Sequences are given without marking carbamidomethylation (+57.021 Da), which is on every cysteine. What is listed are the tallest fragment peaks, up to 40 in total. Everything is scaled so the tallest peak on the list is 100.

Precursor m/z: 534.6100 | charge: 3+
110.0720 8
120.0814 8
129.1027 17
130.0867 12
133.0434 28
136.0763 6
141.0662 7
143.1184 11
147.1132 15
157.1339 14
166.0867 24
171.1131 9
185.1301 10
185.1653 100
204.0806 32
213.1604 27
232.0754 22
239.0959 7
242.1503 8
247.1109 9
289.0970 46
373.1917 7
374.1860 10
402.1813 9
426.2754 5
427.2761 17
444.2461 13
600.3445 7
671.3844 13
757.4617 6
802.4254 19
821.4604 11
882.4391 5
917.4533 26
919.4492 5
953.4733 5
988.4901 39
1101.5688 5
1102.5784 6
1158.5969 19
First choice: LVCAGLADMARPAEK
Confidence: confident
Runners-up: none found
Monoisotopic mass: 1600.8065 Da
Cleavages seen: 10 of 14
From protein: Mitochondrial pyruvate carrier 2 (MPC2, O95563)
Residues: 52-66
Neutral mass: 1600.808 Da
Ions assigned:
110.0720 8 n/a
120.0814 8 n/a
129.1027 17 y1-H2O
130.0867 12 y1-NH3
133.0434 28 imm C(cam)
136.0763 6 n/a
141.0662 7 n/a
143.1184 11 internal GL-CO
147.1132 15 y1
157.1339 14 internal LA-CO
166.0867 24 n/a
171.1131 9 internal GL
185.1301 10 internal LA
185.1653 100 a2
204.0806 32 internal CA-CO
213.1604 27 b2
232.0754 22 internal CA
239.0959 7 n/a
242.1503 8 internal AGL
247.1109 9 n/a
289.0970 46 internal CAG
373.1917 7 b3
374.1860 10 n/a
402.1813 9 internal CAGL
426.2754 5 n/a
427.2761 17 n/a
444.2461 13 y4
600.3445 7 y5
671.3844 13 y6
757.4617 6 n/a
802.4254 19 y7
821.4604 11 n/a
882.4391 5 n/a
917.4533 26 y8
919.4492 5 n/a
953.4733 5 n/a
988.4901 39 y9
1101.5688 5 y10
1102.5784 6 y10 iso1
1158.5969 19 n/a

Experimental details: This sample is of Homo sapiens origin. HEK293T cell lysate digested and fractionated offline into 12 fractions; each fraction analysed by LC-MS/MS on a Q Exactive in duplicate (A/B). The sample: strain: HEK293T; material: cells; method: Q Exactive, data-dependent MS/MS. The fragmentation method was HCD.